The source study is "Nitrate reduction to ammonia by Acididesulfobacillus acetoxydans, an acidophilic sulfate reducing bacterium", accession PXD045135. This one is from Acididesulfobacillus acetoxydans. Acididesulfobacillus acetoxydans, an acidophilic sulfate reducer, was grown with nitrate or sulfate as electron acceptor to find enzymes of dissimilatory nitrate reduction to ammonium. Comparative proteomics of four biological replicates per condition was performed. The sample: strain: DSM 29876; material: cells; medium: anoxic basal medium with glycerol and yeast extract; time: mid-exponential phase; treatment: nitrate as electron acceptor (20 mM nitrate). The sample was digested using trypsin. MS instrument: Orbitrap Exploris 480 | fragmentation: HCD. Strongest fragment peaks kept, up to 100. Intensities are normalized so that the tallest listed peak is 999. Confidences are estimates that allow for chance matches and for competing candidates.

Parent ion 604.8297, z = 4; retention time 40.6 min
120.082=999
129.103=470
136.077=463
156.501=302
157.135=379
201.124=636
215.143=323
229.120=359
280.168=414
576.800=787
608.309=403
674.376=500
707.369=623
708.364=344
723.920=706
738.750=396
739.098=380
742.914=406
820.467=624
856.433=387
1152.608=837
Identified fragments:
mz,ion
120.082,immonium F
129.103,y1-H2O+
201.124,a2+
229.120,b2+
576.800,y10++
608.309,b5+
707.369,b6+
820.467,b7+
1152.608,y10+
Proposed sequence: DLLEHVIFPTVPAELLDEHTK, 90%
Modified residues: none | Molecular formula: C111H174N26O34 | Precursor error: +8.7 ppm | Backbone bonds with an ion: 5 of 20 | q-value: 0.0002 | Source protein: S-adenosylmethionine synthase (metK, A0A8S0X6W3) | Location: 213-233 | Stretches of unproven order: D1-L2, L3-H5, F8-V11, P12-K21